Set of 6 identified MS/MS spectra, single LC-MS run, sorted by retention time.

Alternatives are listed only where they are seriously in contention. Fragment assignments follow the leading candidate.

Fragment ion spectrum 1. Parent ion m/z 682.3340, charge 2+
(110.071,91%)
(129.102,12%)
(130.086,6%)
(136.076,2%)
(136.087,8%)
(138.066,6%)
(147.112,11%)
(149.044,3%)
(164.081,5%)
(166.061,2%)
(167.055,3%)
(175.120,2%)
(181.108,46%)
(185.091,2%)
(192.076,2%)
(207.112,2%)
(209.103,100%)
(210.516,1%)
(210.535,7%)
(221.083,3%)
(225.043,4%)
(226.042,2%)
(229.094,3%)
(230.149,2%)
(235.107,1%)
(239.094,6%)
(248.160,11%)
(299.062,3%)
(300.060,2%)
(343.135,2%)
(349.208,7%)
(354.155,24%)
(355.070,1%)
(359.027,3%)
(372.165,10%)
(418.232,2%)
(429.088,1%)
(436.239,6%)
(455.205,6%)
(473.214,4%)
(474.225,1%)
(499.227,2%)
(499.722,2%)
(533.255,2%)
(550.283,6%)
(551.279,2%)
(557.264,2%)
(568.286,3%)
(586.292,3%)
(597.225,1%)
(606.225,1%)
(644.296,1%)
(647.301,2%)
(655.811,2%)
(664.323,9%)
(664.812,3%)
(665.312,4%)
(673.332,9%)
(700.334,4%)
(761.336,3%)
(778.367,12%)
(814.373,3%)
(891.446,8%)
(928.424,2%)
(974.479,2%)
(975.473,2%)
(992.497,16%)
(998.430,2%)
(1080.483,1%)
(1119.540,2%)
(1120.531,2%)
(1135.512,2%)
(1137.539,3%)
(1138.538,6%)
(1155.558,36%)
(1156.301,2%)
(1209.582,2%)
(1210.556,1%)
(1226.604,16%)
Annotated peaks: 147.112 (y1), 248.160 (y2), 349.208 (y3), 436.239 (y4), 550.283 (y5), 664.323 (y6), 778.367 (y7), 891.446 (y8), 992.497 (y9), 1155.558 (y10), 1226.604 (y11), 209.103 (b2), 372.165 (b3), 473.214 (b4), 586.292 (b5), 700.334 (b6), 814.373 (b7), 928.424 (b8), 129.102 (y1-H2O), 130.086 (y1-NH3), 230.149 (y2-H2O), 418.232 (y4-H2O), 533.255 (y5-NH3), 647.301 (y6-NH3), 761.336 (y7-NH3), 974.479 (y9-H2O), 975.473 (y9-NH3), 1137.539 (y10-H2O), 1138.538 (y10-NH3), 1209.582 (y11-NH3), 354.155 (b3-H2O), 455.205 (b4-H2O), 568.286 (b5-H2O), 998.430 (b9-NH3), 499.227 (b9-H2O++), 499.722 (b9-NH3++), 181.108 (a2), 673.332 (precursor-H2O++), 207.112 (internal-AY-CO), 229.094 (internal-NN), 235.107 (internal-AY), 343.135 (internal-NNN), 110.071 (immonium H), 136.076 (immonium Y)
Candidate sequences:
- HAYTLNNNSTTK: confident, 99%
Modifications: none | Molecular formula: C57H90N18O21 | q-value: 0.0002

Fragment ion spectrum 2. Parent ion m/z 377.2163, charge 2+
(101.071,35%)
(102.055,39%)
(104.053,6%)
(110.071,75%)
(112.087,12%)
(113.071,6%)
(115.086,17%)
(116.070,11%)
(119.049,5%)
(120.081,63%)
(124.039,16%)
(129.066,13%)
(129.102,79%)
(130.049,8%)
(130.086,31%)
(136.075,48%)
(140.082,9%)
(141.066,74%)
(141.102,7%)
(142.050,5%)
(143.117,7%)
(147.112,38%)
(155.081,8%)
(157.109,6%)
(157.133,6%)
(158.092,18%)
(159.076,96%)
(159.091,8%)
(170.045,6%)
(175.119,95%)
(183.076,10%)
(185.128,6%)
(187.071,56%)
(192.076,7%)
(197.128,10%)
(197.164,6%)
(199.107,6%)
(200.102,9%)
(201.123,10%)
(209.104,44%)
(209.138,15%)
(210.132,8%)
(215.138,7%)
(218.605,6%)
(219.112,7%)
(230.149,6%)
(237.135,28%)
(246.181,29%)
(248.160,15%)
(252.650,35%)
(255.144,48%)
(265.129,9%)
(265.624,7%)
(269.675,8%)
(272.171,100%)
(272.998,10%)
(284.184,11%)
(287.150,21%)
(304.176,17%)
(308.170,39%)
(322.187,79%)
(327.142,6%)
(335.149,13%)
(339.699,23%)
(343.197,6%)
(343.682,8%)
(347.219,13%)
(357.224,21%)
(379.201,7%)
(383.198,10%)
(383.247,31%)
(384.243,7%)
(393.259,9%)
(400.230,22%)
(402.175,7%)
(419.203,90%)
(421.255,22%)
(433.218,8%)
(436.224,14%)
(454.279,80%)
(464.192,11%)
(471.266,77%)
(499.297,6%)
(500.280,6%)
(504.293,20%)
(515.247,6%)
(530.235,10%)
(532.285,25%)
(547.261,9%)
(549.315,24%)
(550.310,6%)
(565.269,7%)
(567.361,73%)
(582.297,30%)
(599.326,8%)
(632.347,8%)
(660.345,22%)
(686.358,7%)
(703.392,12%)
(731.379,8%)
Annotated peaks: 147.112 (y1), 246.181 (y2), 454.279 (y4), 567.361 (y5), 284.184 (y5++), 187.071 (b2), 129.102 (y1-H2O), 130.086 (y1-NH3), 159.076 (a2), 308.170 (internal-AHV), 322.187 (internal-LAH), 421.255 (internal-LAHV), 110.071 (immonium H)
Candidate sequences:
- ADLAHVK: probable, 90%
Modifications: none | Molecular formula: C33H56N10O10 | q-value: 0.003
Likely interfering peptide: FRDIQAQPR [z=3] - 175.119 (y1), 272.171 (y2), 304.176 (b2), 400.230 (y3), 419.203 (b3), 471.266 (y4), 532.285 (b4), 599.326 (y5), 660.345 (b5), 731.379 (b6)

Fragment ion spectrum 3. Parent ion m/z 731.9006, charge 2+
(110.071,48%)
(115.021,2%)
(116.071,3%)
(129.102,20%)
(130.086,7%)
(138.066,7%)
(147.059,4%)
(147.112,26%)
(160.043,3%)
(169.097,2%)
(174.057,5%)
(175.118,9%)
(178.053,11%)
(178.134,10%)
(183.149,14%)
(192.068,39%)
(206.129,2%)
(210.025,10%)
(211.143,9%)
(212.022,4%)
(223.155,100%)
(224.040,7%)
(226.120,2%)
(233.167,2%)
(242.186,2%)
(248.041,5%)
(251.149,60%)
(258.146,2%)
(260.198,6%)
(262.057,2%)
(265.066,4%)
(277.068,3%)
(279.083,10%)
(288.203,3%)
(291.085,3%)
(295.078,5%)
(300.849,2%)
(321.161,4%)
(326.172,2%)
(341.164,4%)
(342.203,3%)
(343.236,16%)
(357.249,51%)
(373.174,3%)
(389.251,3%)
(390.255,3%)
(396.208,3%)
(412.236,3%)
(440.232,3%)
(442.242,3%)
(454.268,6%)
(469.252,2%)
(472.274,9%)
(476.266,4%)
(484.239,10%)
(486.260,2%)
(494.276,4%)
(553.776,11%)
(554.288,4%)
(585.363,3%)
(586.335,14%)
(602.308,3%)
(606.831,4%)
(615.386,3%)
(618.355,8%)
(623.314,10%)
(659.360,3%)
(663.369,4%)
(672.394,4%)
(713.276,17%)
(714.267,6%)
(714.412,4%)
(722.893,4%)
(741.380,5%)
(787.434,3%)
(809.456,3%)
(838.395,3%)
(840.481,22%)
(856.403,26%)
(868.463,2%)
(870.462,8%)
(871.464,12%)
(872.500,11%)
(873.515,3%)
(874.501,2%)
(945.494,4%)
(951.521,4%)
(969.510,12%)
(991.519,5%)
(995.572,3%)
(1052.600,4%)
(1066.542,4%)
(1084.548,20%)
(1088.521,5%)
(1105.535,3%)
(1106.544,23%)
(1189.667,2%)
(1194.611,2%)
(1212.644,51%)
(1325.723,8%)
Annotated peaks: 147.112 (y1), 260.198 (y2), 357.249 (y3), 472.274 (y4), 585.363 (y5), 672.394 (y6), 840.481 (y8), 969.510 (y9), 1084.548 (y10), 1212.644 (y11), 606.831 (y11++), 1325.723 (y12), 663.369 (y12++), 251.149 (b2), 494.276 (b4), 623.314 (b5), 396.208 (b7++), 991.519 (b9), 1106.544 (b10), 553.776 (b10++), 602.308 (b11++), 129.102 (y1-H2O), 130.086 (y1-NH3), 242.186 (y2-H2O), 454.268 (y4-H2O), 412.236 (y8-NH3++), 951.521 (y9-H2O), 1066.542 (y10-H2O), 476.266 (b4-H2O), 1088.521 (b10-H2O), 223.155 (a2), 722.893 (precursor-H2O++), 169.097 (internal-PA), 183.149 (internal-PI-CO), 211.143 (internal-PI), 326.172 (internal-LDP), 373.174 (internal-KDE), 484.239 (internal-PASLD), 110.071 (immonium H)
Candidate sequences:
- HIKDEPASLDPIK: confident, 99%
Modifications: none | Molecular formula: C65H107N17O21 | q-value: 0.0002

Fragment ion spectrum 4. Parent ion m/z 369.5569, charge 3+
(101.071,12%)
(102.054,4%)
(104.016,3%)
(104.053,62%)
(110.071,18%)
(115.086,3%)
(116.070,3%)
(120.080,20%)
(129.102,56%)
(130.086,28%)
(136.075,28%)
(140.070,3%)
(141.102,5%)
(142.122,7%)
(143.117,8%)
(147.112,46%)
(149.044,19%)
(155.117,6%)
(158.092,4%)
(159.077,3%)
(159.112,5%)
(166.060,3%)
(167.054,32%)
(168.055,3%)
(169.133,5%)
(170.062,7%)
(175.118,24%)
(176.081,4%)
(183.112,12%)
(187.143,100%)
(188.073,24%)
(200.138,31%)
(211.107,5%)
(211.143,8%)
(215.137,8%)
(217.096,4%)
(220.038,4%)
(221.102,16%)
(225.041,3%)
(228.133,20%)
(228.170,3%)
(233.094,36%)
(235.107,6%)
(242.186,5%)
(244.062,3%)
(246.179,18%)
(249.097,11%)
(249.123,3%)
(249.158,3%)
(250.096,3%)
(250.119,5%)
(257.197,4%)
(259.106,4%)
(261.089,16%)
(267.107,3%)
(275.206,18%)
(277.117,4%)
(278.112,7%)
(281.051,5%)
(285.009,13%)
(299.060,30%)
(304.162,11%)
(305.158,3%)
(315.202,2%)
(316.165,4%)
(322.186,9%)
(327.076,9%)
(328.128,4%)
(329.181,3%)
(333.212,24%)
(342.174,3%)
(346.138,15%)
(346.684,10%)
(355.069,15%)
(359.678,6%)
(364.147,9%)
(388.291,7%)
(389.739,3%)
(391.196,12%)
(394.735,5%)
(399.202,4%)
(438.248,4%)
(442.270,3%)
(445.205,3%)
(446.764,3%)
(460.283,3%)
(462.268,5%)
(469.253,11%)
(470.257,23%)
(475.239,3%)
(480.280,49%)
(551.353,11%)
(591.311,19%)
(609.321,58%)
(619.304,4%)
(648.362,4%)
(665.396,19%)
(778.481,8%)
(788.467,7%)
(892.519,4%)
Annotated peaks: 147.112 (y1), 275.206 (y2), 388.291 (y3), 551.353 (y4), 665.396 (y5), 778.481 (y6), 389.739 (y6++), 892.519 (y7), 446.764 (y7++), 215.137 (b2), 329.181 (b3), 442.270 (b4), 129.102 (y1-H2O), 130.086 (y1-NH3), 257.197 (y2-H2O), 648.362 (y5-NH3), 438.248 (y7-NH3++), 187.143 (a2), 342.174 (internal-NLN), 391.196 (internal-LNY), 136.075 (immonium Y)
Candidate sequences:
- TLNLNYIKK: confident, 99%
Modifications: none | Molecular formula: C51H87N13O14 | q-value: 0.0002

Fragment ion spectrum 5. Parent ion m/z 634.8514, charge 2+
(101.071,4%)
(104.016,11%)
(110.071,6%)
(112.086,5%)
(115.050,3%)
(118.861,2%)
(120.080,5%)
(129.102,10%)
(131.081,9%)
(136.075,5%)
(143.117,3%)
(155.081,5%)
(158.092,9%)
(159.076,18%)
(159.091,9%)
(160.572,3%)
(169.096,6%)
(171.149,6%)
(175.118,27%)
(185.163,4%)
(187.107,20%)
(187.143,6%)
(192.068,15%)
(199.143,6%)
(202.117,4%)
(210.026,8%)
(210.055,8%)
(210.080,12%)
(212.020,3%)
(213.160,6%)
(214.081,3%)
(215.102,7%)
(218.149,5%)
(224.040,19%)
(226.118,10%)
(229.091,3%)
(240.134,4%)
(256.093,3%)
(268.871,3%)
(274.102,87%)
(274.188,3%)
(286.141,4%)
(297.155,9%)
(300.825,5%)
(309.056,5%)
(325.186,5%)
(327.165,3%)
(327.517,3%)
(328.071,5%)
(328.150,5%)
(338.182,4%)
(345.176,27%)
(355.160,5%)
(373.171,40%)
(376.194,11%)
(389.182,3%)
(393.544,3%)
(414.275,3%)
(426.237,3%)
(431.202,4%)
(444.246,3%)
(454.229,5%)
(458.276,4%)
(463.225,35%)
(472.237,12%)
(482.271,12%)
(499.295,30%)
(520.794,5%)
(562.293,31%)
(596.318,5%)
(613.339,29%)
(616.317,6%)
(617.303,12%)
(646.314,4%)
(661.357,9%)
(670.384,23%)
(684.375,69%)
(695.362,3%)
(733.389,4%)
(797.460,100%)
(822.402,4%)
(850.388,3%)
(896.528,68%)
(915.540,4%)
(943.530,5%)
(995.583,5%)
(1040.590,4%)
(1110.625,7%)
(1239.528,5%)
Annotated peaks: 175.118 (y1), 274.188 (y2), 499.295 (y4), 613.339 (y5), 684.375 (y6), 797.460 (y7), 896.528 (y8), 995.583 (y9), 1110.625 (y10), 159.076 (b2), 274.102 (b3), 373.171 (b4), 472.237 (b5), 158.092 (y1-NH3), 482.271 (y4-NH3), 596.318 (y5-NH3), 256.093 (b3-H2O), 355.160 (b4-H2O), 454.229 (b5-H2O), 131.081 (a2), 345.176 (a4), 444.246 (a5), 171.149 (internal-VV-CO), 185.163 (internal-VL-CO), 187.107 (internal-DV-CO), 199.143 (internal-VV), 213.160 (internal-VL), 215.102 (internal-DV), 226.118 (internal-PQ), 325.186 (internal-PQV), 101.071 (immonium Q), 112.086 (immonium R-NH3)
Candidate sequences:
- SADVVLANPQVR: confident, 99%
Modifications: none | Molecular formula: C54H93N17O18 | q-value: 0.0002
Likely interfering peptide: GGGGGGFRGFSSGSAVVSGGSR [z=3] - 115.050 (b2), 229.091 (b4), 376.194 (y4), 463.225 (y5), 562.293 (y6), 661.357 (y7), 850.388 (b10)

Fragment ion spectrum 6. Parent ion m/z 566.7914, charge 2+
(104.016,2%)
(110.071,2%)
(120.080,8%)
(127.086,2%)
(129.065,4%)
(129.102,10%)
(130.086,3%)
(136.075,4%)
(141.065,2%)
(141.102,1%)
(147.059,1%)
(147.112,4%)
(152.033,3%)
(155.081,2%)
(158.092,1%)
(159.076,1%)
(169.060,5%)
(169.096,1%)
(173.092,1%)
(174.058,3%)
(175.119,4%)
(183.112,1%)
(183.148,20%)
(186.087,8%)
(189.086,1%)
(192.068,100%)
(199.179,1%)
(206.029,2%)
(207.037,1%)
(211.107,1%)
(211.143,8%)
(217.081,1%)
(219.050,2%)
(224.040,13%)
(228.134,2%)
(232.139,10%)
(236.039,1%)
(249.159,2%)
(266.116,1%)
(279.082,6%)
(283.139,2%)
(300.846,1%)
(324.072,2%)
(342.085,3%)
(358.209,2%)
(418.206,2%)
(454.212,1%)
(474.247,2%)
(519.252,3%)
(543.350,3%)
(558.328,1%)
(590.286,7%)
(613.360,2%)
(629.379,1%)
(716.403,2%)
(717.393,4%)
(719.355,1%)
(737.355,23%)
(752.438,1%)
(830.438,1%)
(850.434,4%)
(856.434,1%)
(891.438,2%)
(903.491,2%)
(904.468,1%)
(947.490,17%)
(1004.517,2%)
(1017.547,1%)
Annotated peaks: 175.119 (y1), 232.139 (y2), 418.206 (y4), 519.252 (y5), 590.286 (y6), 737.355 (y7), 850.434 (y8), 947.490 (y9), 474.247 (y9++), 186.087 (b2), 283.139 (b3), 169.060 (b2-NH3), 266.116 (b3-NH3), 158.092 (a2), 358.209 (internal-PIF), 120.080 (immonium F)
Candidate sequences:
- GQPIFATADGR: confident, 99%
Modifications: none | Molecular formula: C49H77N15O16 | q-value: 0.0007

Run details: The peptides come from proteins digested with trypsin. Run on Q Exactive HF.